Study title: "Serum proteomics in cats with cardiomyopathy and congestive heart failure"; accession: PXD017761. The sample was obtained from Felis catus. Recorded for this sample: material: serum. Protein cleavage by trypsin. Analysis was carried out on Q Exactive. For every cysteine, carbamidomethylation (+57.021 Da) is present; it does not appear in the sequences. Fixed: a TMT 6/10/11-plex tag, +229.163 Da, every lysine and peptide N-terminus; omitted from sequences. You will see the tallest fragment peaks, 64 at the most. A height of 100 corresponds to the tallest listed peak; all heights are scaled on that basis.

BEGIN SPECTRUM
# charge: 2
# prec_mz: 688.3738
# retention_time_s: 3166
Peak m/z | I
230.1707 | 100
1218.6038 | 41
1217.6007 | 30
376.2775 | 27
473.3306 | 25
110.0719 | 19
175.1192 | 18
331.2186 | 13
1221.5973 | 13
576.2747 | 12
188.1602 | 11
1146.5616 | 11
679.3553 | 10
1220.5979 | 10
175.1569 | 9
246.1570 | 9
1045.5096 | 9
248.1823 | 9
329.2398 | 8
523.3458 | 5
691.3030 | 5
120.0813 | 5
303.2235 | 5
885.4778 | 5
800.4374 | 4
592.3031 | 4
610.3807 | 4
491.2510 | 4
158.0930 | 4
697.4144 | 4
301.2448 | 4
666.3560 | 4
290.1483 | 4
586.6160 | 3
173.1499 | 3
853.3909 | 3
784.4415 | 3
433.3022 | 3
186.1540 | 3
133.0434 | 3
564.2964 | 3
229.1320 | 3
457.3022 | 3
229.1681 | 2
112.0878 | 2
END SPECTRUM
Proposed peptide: TCTSSSFK (confidence 0.90)
PTMs: only the fixed ones
Error: +8.1 ppm
Bonds covered: 7 of 7
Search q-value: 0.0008
From protein: Complement component C7 (C7, A0ABI7YWA4)
Order not shown by the fragments: none
Labelled peaks: imm(F) 120.0813, imm(C(cam)) 133.0434, intact tag 230.1707, a1 303.2235, b1 331.2186, y1 376.2775, b2 491.2510, y2 523.3458, a3 564.2964, b3 592.3031, y3 610.3807, precursor-H2O²⁺ 679.3553, y4 697.4144, y5 784.4415, b6 853.3909, y6 885.4778, y7 1045.5096